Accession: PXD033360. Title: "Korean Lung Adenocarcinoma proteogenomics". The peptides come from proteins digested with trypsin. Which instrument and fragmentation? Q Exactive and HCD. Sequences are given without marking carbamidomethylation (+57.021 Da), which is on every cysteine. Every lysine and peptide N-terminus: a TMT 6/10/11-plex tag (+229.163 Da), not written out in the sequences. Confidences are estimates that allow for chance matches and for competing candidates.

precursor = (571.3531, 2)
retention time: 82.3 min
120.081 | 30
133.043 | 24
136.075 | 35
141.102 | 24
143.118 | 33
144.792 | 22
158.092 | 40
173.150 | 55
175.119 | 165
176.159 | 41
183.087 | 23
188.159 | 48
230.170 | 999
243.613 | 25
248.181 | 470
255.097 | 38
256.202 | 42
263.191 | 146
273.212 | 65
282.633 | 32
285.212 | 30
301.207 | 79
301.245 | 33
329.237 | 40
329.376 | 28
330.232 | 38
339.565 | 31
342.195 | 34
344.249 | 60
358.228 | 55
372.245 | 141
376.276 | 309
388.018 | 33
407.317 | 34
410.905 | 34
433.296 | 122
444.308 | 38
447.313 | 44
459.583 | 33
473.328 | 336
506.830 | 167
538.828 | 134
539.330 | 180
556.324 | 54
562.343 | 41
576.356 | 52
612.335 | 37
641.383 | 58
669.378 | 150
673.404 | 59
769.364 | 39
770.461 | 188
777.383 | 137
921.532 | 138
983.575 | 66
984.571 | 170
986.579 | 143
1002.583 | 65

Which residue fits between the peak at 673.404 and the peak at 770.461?
A residue mass of 97.053, that of proline (P), matches the observed gap of 97.057.

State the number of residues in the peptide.
Residue count: 7.

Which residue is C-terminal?
K, that is, lysine.

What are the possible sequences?
AAPAQ(+0.98)PK
Conf.: 0.98
Other candidates: none

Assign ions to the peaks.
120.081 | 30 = unassigned
133.043 | 24 = unassigned
136.075 | 35 = unassigned
141.102 | 24 = unassigned
143.118 | 33 = unassigned
144.792 | 22 = unassigned
158.092 | 40 = unassigned
173.150 | 55 = unassigned
175.119 | 165 = unassigned
176.159 | 41 = unassigned
183.087 | 23 = unassigned
188.159 | 48 = unassigned
230.170 | 999 = tag ion
243.613 | 25 = unassigned
248.181 | 470 = unassigned
255.097 | 38 = unassigned
256.202 | 42 = unassigned
263.191 | 146 = unassigned
273.212 | 65 = a1
282.633 | 32 = unassigned
285.212 | 30 = unassigned
301.207 | 79 = b1
301.245 | 33 = unassigned
329.237 | 40 = unassigned
329.376 | 28 = unassigned
330.232 | 38 = unassigned
339.565 | 31 = unassigned
342.195 | 34 = unassigned
344.249 | 60 = a2
358.228 | 55 = unassigned
372.245 | 141 = b2
376.276 | 309 = y1
388.018 | 33 = unassigned
407.317 | 34 = unassigned
410.905 | 34 = unassigned
433.296 | 122 = unassigned
444.308 | 38 = unassigned
447.313 | 44 = unassigned
459.583 | 33 = unassigned
473.328 | 336 = y2
506.830 | 167 = unassigned
538.828 | 134 = unassigned
539.330 | 180 = unassigned
556.324 | 54 = unassigned
562.343 | 41 = precursor-H2O 2+
576.356 | 52 = unassigned
612.335 | 37 = unassigned
641.383 | 58 = a5
669.378 | 150 = b5
673.404 | 59 = y4
769.364 | 39 = unassigned
770.461 | 188 = y5
777.383 | 137 = unassigned
921.532 | 138 = unassigned
983.575 | 66 = unassigned
984.571 | 170 = unassigned
986.579 | 143 = unassigned
1002.583 | 65 = unassigned

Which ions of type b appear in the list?
b1, b2 and b5.

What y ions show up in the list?
y1, y2, y4 and y5.

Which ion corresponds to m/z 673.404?
The ion at m/z 673.404 is y4, corresponding to the last 4 residues (AQPK), charge 1+.